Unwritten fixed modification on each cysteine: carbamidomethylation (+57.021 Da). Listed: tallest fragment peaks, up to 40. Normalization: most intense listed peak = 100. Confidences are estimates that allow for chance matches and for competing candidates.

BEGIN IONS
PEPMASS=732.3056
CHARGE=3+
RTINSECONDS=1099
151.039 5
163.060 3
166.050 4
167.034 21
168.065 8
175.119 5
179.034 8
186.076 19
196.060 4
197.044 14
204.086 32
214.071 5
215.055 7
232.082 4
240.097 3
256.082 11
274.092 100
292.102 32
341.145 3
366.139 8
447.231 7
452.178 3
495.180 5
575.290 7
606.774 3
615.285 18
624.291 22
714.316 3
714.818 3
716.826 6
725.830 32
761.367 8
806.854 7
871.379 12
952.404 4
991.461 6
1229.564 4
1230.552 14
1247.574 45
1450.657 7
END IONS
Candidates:
- QQTEWQSGQR, carrying O-linked sugar of composition HexNAc1Hex1NeuAc2 (+947.323 Da) at an undetermined site (prob. 90%)
Assignments: oxonium HexNAc-2H2O = 168.065, y1 = 175.119, oxonium HexNAc-H2O = 186.076, oxonium HexNAc = 204.086, b2-NH3 = 240.097, oxonium NeuAc-H2O = 274.092, oxonium NeuAc = 292.102, b3-NH3 = 341.145, oxonium HexHexNAc = 366.139, y4 = 447.231, y5 = 575.290, Y0++ = 624.291, Y1++ = 725.830, y6 = 761.367, y8 = 991.461, Y0 = 1247.574, Y1 = 1450.657

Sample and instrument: The sample: material: plasma. The proteins had been digested by trypsin. Fragmentation method: HCD.